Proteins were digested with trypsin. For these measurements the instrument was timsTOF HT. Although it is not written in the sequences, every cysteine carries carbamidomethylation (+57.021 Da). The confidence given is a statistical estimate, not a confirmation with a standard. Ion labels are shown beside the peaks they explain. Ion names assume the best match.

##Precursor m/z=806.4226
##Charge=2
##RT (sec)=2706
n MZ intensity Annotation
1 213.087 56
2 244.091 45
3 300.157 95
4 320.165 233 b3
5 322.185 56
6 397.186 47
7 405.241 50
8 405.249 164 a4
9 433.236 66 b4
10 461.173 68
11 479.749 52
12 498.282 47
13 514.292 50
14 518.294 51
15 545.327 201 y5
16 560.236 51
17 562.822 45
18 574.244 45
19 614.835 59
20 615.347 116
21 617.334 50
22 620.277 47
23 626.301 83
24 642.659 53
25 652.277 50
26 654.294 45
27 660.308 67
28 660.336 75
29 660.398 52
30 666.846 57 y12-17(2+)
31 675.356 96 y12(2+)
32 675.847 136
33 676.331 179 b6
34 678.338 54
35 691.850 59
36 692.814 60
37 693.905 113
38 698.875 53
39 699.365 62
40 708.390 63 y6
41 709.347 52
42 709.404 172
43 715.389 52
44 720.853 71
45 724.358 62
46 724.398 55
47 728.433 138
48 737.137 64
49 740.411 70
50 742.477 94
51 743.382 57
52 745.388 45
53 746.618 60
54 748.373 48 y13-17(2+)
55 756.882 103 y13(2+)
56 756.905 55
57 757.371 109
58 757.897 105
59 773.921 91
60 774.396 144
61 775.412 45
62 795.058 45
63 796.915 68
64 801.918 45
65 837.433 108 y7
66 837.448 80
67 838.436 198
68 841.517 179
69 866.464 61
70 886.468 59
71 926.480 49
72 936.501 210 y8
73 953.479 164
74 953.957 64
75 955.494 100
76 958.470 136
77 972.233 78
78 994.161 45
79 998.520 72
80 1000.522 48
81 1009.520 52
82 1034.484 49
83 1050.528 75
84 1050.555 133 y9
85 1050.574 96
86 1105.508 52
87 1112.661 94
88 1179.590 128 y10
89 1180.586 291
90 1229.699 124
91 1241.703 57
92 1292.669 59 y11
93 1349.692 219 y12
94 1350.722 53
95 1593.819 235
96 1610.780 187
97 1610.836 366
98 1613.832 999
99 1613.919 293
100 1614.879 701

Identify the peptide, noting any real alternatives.
VYGLENVQ[Deamidated]YGELVK, probability 99%